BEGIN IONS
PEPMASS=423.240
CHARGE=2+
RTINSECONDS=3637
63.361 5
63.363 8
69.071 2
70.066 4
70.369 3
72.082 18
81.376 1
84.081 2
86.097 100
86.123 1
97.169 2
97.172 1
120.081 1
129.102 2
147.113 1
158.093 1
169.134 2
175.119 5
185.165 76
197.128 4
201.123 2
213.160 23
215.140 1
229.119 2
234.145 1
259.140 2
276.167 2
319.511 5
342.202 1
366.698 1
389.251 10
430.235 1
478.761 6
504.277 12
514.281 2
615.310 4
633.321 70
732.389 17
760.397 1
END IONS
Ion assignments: 72.082: immonium V, 86.097: immonium L/I, 158.093: y1-NH3, 175.119: y1, 185.165: a2, 197.128: internal LT-H2O, 201.123: internal VE-CO, 213.160: b2, 215.140: internal LT, 229.119: internal VE, 259.140: y2-NH3, 276.167: y2, 342.202: b3, 366.698: y6^2, 389.251: y3, 504.277: y4, 615.310: y5-H2O, 633.321: y5, 732.389: y6
Putative peptide: IVEDLTR, very strong, 99%
Modified residues: none
Formula: C36H64N10O13
Share of listed intensity explained: 87%
Bonds covered: 6 of 6
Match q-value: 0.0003
Protein: DNA damage-binding protein 1 (pic, Q9XYZ5)
Measured neutral mass: 844.465 Da

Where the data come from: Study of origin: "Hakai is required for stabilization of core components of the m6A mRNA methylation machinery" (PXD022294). Origin (species): Drosophila melanogaster. Digestion of the proteins employed trypsin. Instrument: Q Exactive Plus, HCD.